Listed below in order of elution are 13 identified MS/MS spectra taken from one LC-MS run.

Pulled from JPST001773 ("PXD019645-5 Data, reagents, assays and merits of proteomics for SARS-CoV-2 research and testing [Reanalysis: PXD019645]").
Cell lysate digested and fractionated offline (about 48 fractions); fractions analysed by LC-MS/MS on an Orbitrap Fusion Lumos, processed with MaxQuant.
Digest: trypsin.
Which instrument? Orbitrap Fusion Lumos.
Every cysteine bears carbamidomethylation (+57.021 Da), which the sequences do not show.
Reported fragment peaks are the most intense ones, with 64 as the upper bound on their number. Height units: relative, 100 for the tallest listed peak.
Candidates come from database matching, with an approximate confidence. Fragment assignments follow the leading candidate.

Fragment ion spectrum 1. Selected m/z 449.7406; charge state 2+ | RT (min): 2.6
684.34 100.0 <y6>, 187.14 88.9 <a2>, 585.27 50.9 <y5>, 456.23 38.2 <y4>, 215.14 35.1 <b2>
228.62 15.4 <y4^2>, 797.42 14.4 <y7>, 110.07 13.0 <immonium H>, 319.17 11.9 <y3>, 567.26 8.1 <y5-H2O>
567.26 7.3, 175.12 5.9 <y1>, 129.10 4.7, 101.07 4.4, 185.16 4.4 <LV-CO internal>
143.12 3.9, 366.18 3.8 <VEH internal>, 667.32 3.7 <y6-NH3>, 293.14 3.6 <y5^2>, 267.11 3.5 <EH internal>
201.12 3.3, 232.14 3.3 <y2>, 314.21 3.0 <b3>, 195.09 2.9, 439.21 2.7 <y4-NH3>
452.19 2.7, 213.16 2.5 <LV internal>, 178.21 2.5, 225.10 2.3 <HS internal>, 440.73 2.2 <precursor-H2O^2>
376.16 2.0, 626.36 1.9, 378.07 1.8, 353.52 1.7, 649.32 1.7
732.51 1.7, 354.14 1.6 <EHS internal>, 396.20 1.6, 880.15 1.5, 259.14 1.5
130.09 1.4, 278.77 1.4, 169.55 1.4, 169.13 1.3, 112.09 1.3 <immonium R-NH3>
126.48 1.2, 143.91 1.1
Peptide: TLVEHSGR - very strong
Monoisotopic mass: 897.4668 Da | Cleavages seen: 7 of 7

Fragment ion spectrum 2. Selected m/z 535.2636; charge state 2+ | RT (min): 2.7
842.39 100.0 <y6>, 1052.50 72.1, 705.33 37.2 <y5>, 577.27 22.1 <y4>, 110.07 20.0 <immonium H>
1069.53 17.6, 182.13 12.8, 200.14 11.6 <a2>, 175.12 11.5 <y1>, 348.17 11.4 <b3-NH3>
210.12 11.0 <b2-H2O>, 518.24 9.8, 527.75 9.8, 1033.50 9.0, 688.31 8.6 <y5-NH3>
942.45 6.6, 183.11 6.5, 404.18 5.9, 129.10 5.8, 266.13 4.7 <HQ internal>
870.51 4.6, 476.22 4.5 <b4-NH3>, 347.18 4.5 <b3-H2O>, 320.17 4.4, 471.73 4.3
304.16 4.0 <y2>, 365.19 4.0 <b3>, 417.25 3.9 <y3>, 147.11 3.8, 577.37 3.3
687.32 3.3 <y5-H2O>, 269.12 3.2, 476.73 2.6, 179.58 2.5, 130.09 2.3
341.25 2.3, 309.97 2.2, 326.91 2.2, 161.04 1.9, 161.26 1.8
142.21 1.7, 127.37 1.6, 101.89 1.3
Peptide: QVHQCIER - very strong
Monoisotopic mass: 1068.5135 Da | Cleavages seen: 6 of 7

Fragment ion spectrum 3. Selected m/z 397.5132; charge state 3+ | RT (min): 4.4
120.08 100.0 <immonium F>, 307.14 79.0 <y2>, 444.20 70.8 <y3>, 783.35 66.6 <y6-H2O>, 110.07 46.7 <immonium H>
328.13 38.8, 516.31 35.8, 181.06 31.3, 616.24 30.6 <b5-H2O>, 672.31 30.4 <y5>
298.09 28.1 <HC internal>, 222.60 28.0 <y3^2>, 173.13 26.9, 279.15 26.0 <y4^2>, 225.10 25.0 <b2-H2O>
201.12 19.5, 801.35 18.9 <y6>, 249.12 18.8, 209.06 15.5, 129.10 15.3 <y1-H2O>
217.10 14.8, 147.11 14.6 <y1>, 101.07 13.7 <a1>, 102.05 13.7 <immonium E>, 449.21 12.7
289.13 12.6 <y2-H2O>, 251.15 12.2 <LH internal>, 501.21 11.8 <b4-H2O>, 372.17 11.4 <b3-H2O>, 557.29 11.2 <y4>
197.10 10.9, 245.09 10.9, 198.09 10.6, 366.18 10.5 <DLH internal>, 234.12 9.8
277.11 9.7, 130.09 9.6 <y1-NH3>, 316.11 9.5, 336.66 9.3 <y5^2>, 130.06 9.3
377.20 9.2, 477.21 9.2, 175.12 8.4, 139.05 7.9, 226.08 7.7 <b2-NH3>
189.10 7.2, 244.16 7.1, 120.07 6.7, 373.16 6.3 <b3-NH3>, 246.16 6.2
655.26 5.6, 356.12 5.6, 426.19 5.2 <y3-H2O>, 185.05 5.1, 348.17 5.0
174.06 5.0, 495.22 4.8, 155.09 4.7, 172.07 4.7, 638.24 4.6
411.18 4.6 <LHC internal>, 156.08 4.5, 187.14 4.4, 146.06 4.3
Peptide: QNFEDLHCK - very strong
Monoisotopic mass: 1189.5186 Da | Cleavages seen: 6 of 8

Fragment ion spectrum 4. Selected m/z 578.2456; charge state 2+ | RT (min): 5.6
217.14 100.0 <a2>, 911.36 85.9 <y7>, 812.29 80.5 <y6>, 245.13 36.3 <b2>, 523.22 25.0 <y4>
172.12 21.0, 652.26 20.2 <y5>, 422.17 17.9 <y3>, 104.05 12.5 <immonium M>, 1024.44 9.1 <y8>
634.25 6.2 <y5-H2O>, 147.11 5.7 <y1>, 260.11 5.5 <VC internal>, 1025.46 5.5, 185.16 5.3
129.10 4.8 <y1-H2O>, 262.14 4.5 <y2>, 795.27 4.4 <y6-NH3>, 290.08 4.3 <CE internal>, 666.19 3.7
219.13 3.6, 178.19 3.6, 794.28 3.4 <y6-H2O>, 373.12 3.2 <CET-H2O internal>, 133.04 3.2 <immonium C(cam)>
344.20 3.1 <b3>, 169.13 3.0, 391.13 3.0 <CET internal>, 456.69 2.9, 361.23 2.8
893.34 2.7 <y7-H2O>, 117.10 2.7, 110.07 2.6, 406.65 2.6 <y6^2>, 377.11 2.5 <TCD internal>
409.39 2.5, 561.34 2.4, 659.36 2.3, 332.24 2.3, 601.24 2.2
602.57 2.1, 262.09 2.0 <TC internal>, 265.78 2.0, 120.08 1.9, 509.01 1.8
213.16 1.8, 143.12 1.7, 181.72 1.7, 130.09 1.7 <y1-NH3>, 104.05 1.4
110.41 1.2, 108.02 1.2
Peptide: MLVCETCDK - very strong
Monoisotopic mass: 1154.4770 Da | Cleavages seen: 8 of 8

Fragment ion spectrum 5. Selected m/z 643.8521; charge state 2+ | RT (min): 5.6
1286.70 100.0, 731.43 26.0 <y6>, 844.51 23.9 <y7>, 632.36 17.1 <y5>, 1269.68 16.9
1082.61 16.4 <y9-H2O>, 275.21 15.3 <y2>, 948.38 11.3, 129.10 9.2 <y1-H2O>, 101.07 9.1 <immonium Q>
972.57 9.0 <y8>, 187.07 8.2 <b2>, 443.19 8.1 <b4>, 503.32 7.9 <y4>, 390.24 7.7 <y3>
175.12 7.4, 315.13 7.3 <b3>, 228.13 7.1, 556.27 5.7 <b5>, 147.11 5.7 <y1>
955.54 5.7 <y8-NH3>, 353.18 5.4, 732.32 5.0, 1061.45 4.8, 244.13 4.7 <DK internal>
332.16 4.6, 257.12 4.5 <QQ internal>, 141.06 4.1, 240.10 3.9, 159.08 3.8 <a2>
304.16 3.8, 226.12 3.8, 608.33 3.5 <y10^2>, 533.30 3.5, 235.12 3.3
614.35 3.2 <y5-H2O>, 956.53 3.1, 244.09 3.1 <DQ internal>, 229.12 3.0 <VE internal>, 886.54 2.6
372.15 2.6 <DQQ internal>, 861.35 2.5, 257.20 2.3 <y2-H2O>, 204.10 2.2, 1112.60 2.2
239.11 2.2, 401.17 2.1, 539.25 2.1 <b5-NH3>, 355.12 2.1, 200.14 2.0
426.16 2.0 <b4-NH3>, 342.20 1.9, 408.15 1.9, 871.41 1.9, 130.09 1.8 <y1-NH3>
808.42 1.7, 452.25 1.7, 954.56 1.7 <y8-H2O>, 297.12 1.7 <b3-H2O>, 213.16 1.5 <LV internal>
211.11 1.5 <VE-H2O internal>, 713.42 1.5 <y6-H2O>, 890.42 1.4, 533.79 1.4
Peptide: ADQQLVEIDKK - very strong
Monoisotopic mass: 1285.6878 Da | Cleavages seen: 10 of 10

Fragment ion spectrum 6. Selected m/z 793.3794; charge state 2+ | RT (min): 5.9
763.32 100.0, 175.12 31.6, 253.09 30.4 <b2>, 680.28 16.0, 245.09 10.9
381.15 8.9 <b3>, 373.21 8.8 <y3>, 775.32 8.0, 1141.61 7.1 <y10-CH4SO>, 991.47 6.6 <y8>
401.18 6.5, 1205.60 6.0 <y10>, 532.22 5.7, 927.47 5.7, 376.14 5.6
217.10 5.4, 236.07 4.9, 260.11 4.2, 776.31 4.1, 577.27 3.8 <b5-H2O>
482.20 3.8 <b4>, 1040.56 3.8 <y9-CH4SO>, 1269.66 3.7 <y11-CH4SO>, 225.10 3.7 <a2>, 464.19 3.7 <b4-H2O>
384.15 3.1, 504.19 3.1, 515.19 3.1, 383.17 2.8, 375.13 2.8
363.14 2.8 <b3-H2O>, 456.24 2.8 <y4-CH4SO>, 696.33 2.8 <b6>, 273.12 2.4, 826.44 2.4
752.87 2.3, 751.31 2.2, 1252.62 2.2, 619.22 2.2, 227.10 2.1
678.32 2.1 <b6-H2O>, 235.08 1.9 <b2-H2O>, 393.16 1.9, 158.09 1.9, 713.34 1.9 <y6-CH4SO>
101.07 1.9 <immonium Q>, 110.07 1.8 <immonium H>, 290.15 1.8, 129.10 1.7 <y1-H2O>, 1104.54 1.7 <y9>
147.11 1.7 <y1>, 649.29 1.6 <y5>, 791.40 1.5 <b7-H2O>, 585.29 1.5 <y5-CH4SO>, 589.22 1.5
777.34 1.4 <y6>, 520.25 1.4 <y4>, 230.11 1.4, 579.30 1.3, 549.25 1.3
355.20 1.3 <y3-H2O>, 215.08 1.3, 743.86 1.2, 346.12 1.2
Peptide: DHQTITIQEM(+15.99)PEK - very strong
Monoisotopic mass: 1584.7454 Da | Cleavages seen: 10 of 12

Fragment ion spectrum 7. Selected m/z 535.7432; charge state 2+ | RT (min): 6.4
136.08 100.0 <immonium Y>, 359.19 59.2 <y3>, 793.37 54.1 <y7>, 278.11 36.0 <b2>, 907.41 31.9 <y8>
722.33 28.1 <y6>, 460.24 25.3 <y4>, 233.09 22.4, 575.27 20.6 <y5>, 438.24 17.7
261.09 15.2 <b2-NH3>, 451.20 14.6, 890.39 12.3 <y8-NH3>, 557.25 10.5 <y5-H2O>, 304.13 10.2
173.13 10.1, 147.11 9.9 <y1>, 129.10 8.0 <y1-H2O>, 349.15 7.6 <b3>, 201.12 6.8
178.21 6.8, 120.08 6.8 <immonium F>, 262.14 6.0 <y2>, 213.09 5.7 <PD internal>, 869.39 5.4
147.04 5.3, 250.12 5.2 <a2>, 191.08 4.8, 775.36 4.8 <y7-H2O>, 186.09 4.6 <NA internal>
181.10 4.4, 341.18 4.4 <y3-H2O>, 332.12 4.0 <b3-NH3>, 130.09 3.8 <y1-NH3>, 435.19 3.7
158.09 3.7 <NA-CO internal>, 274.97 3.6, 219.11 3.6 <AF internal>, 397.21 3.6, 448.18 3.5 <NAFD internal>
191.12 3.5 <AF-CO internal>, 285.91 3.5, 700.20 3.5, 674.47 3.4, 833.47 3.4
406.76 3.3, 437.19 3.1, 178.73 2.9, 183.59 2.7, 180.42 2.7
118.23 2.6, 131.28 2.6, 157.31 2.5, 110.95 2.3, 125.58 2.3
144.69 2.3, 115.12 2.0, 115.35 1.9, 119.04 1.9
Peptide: YNAFDTPDK - very strong
Monoisotopic mass: 1069.4716 Da | Cleavages seen: 8 of 8

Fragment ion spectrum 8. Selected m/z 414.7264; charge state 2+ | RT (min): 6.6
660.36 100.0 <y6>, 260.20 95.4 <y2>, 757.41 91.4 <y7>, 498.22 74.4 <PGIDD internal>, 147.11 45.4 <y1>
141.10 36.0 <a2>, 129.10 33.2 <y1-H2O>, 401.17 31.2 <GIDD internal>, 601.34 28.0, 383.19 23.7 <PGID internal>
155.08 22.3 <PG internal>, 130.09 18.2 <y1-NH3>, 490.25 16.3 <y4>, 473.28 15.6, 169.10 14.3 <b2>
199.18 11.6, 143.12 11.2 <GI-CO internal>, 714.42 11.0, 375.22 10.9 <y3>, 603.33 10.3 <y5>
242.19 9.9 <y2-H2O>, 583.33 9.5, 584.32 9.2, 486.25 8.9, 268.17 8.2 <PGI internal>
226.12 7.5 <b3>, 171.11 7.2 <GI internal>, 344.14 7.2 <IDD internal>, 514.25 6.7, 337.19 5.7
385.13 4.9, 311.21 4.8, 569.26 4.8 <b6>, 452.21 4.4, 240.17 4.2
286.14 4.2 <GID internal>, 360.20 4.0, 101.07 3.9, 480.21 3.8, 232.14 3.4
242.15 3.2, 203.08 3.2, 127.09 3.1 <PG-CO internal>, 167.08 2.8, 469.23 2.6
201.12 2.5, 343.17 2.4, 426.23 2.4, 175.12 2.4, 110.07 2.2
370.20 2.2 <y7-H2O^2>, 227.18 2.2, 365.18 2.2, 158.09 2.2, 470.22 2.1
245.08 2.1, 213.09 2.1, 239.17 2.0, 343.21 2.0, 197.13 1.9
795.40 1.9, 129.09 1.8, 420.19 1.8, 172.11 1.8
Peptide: APGIDDIK - very strong
Monoisotopic mass: 827.4389 Da | Cleavages seen: 7 of 7

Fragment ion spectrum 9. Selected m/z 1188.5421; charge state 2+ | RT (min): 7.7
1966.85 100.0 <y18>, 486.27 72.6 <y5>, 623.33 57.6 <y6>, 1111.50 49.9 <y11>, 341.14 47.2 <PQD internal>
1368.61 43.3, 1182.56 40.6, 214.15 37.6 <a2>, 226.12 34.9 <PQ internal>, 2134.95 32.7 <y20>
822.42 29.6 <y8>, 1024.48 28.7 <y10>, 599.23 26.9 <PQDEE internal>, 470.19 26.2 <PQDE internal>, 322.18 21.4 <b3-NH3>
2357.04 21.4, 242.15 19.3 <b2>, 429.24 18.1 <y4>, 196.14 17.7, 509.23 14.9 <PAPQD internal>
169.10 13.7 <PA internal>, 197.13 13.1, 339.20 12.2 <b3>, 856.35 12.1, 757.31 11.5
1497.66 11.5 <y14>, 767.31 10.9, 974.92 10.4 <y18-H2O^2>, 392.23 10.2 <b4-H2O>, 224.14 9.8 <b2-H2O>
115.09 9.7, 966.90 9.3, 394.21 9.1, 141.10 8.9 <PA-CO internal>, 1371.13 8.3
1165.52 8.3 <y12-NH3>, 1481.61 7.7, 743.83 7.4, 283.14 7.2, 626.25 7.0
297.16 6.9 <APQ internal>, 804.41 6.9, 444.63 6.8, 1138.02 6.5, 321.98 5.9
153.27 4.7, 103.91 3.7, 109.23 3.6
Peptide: QLPAPQDEEWASSDAQHGPQGK - very strong
Monoisotopic mass: 2375.0778 Da | Cleavages seen: 10 of 21

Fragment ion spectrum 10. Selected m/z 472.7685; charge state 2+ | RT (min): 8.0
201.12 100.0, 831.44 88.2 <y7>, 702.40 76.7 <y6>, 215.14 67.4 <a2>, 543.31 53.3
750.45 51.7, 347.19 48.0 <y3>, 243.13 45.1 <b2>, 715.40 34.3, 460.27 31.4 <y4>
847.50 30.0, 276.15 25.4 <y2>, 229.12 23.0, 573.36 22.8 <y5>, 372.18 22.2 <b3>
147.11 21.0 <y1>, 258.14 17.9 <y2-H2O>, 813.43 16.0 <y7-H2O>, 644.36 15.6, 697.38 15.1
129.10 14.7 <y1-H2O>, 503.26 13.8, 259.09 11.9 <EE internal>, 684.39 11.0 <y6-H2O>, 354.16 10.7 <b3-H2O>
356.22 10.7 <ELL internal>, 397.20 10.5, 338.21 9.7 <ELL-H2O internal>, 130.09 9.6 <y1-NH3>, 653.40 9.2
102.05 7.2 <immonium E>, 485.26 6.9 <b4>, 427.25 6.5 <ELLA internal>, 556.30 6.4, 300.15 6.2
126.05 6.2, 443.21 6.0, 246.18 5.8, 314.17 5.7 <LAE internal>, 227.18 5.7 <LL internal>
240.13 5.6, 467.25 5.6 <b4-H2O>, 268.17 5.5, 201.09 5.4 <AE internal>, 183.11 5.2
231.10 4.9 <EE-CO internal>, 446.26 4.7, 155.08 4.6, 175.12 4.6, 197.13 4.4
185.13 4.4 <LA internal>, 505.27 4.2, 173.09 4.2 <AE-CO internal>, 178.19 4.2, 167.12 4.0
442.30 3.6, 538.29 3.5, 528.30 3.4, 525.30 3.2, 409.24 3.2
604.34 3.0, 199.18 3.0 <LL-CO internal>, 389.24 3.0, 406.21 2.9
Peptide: IEELLAEK - very strong
Monoisotopic mass: 943.5226 Da | Cleavages seen: 7 of 7

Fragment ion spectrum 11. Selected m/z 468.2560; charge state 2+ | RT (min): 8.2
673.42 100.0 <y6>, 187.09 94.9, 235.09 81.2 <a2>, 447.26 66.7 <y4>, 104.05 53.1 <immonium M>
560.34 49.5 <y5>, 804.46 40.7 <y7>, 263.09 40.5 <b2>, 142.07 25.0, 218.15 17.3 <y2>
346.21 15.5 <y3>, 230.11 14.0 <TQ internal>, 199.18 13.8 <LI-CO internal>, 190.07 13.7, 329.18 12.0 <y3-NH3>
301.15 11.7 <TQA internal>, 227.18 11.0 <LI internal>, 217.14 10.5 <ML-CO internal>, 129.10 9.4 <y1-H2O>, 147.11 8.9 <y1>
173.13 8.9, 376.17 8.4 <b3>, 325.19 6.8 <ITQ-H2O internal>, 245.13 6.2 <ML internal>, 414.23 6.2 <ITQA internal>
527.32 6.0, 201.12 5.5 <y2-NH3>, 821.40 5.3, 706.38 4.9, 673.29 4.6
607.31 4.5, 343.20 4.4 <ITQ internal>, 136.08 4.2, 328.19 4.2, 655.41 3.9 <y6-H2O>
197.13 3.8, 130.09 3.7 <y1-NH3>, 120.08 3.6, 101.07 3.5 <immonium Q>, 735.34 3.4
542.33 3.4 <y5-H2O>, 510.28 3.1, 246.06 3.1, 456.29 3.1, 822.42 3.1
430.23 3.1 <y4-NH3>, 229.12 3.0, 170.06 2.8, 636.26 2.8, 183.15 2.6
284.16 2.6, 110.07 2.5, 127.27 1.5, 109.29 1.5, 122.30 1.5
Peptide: MMLITQAK - very strong
Monoisotopic mass: 934.4980 Da | Cleavages seen: 7 of 7

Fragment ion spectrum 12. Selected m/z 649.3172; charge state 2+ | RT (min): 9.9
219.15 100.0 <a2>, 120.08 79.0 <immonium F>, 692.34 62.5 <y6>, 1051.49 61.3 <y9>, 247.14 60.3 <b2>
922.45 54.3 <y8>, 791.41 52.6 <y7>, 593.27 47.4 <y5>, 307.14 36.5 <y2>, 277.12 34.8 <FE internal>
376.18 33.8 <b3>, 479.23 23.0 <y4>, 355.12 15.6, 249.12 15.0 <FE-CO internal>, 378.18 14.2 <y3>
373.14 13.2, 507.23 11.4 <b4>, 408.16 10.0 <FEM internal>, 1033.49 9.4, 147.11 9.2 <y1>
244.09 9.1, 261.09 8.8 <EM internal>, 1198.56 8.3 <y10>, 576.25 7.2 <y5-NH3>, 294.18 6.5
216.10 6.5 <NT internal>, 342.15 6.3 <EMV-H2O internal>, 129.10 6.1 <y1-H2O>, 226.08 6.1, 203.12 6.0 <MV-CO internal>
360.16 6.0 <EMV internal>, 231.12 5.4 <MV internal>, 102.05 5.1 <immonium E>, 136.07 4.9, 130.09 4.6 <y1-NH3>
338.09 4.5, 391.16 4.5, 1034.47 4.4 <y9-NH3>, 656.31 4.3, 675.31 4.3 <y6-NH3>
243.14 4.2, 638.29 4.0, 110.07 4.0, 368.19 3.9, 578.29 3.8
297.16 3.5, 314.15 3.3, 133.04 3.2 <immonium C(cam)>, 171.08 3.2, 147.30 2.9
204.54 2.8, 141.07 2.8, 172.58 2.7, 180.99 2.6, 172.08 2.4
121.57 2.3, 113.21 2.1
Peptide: VFEMVVNTACK - very strong
Monoisotopic mass: 1296.6206 Da | Cleavages seen: 10 of 10

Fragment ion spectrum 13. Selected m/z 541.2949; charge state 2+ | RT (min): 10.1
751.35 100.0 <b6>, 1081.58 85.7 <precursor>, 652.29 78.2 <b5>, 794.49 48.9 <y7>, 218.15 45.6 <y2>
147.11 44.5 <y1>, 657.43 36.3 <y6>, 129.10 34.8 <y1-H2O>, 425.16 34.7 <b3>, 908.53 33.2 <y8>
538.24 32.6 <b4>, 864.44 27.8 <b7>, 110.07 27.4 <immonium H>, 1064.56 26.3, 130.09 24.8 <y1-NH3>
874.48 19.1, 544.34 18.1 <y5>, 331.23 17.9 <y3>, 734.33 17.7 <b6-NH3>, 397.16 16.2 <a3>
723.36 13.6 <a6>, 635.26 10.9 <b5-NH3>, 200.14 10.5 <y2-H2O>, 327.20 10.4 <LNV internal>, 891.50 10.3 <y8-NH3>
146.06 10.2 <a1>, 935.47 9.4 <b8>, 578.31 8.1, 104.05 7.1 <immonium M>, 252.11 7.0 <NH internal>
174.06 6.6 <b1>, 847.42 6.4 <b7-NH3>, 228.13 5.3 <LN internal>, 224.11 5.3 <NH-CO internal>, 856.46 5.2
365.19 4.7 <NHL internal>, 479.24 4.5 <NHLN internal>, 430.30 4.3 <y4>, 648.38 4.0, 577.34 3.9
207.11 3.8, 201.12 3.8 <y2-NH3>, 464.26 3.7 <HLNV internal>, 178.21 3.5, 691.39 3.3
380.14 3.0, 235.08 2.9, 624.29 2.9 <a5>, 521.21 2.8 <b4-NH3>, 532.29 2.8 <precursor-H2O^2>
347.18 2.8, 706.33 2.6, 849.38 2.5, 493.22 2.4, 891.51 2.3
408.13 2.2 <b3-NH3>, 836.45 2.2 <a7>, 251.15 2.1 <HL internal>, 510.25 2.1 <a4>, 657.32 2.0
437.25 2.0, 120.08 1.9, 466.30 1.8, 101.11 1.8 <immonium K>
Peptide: (+42.01)-MNHLNVLAK - very strong
Monoisotopic mass: 1080.5750 Da | Cleavages seen: 8 of 8